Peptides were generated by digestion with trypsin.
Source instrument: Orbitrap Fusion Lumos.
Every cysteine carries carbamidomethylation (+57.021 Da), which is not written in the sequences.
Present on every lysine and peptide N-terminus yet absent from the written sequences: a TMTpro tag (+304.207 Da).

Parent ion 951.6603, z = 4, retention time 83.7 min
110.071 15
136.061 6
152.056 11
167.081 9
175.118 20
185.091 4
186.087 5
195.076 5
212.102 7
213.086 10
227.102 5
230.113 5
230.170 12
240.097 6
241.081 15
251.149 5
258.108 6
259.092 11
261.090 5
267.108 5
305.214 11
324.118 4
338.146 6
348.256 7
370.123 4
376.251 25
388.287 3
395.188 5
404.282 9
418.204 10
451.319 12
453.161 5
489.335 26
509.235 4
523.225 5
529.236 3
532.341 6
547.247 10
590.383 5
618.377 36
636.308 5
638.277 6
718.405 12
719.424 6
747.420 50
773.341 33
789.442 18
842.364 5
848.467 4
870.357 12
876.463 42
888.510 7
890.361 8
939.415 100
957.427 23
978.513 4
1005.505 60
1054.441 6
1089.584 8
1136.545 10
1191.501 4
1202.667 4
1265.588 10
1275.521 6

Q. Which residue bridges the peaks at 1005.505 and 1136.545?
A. The gap amounts to 131.040; the matching residue is methionine (M) at residue mass 131.040.

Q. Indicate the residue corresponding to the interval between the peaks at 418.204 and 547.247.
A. Delta = 129.043; match: glutamate (E) (residue mass 129.043).

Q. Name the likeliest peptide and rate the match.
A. ALEEEEMEQVGQAEHLEEEHDPS(+79.97)PEEQDR (high, 99%)

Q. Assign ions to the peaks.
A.
H immonium	110.071
y_1	175.118
internal DP-CO	185.091
internal GQ	186.087
internal DP	213.086
internal PE	227.102
internal EQ-CO	230.113
internal EQ-H2O	240.097
internal EE-H2O	241.081
internal HL	251.149
internal EQ	258.108
internal EE	259.092
internal EM	261.090
internal EH	267.108
cleaved tag	305.214
internal AEH	338.146
a_1	348.256
b_1	376.251
y_3	418.204
b_2	489.335
internal EHLE	509.235
y_4-H2O	529.236
y_4	547.247
a_3	590.383
b_3	618.377
a_4	719.424
b_4	747.420
y_6	773.341
y_7-H3PO4	842.364
a_5	848.467
b_5	876.463
y_8-H3PO4	939.415
b_6	1005.505
y_9-H3PO4	1054.441
b_7	1136.545
y_10-H3PO4	1191.501
b_8	1265.588

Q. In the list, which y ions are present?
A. y1, y3, y4 and y6.

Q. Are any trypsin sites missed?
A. None present.

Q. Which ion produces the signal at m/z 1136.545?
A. Ion b_7 is the peak at m/z 1136.545: the first 7 residues (ALEEEEM), charge 1+.

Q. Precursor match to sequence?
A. Theoretical m/z = 951.6601, thus error = +0.2 ppm.